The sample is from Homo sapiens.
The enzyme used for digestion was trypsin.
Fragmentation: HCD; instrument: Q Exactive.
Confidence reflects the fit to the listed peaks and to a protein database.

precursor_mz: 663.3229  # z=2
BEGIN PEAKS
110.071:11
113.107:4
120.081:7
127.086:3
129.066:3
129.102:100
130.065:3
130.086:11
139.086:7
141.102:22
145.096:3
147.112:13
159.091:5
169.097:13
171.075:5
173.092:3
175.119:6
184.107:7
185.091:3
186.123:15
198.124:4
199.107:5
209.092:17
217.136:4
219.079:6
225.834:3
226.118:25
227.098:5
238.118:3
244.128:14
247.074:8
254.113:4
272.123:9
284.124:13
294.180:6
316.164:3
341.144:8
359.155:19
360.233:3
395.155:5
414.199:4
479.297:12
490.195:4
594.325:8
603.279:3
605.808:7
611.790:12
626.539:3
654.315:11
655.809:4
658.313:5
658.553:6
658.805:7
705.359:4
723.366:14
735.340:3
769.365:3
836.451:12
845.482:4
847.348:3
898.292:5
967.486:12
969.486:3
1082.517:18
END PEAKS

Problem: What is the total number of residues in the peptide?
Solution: Its length is 10 residues.

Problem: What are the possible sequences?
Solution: DKDMLEDK[+57.0215]FK [90%]

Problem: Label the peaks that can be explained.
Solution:
y1 147.112
y2 294.180
y3 479.297
y4 594.325
y5 723.366
y6 836.451
y7 967.486
y8 1082.517
y9^2+ 605.808
b2 244.128
b3 359.155
b4 490.195
b5 603.279
b7 847.348
y1-H2O 129.102
y1-NH3 130.086
y5-H2O 705.359
b2-H2O 226.118
b3-H2O 341.144
p-H2O^2+ 654.315
imm. F 120.081

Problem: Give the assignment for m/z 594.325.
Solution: What appears at m/z 594.325 is y4, namely the last 4 residues (DKFK), charge 1+.

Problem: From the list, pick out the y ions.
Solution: y1, y2, y3, y4, y5, y6, y7, y8 and y9.